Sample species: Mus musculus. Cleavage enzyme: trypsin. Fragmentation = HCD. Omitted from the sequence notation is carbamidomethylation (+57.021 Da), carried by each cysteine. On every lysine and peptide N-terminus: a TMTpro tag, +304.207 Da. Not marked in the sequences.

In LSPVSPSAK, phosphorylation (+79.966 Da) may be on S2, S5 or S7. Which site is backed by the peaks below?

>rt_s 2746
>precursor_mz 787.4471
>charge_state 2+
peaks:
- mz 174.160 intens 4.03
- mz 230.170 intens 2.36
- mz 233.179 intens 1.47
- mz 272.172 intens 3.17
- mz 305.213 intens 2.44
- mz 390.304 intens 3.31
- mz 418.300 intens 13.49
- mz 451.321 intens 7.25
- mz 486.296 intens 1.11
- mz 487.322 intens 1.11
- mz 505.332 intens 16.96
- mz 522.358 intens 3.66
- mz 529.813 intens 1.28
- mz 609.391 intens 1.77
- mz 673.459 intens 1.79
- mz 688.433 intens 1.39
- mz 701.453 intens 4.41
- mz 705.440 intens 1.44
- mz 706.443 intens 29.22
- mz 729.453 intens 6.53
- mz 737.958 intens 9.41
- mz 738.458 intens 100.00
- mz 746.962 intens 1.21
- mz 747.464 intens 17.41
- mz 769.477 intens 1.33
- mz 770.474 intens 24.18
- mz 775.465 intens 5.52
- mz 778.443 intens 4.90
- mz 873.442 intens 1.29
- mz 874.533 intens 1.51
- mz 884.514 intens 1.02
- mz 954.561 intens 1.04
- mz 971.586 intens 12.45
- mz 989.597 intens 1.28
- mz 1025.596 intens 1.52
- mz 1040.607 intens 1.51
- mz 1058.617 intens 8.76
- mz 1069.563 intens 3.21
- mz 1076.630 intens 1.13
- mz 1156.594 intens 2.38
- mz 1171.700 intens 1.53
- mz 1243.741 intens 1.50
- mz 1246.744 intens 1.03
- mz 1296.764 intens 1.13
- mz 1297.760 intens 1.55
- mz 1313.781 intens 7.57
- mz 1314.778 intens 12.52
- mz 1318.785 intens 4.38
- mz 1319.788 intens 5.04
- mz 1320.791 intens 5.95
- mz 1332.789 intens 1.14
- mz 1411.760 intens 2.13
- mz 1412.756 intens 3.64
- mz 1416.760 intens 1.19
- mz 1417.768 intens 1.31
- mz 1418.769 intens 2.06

Ion evidence (y3 at 609.391 and y4 at 706.443) fits S5, not S7. Localization to S5 is in line with b4 at 701.453, y5 at 873.442 and y7 at 1069.563; localization to S2 is not. With the modification at S5, the peptide reads LSPVS[Phospho]PSAK.

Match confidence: firm, 99%
What each peak is:
* 451.321 = y1 +K
* 522.358 = y2 +A
* 609.391 = y3 +S
* 706.443 = y4 +P
* 873.442 = y5 +S[Phospho]
* 1069.563 = y7 +PV
* 1156.594 = y8 +S
* 418.300 = b1 +L
* 505.332 = b2 +S
* 701.453 = b4 +PV
* 688.433 = y4-H2O
* 775.465 = y5-H3PO4
* 874.533 = y6-H3PO4
* 971.586 = y7-H3PO4
* 486.296 = y7-H3PO4²⁺
* 1058.617 = y8-H3PO4
* 529.813 = y8-H3PO4²⁺
* 487.322 = b2-H2O
* 770.474 = b5-H3PO4
* 954.561 = b7-H3PO4
* 1025.596 = b8-H3PO4
* 390.304 = a1
* 673.459 = a4
* 738.458 = prec-H3PO4²⁺
* 778.443 = prec-H2O²⁺
* 305.213 = tag ion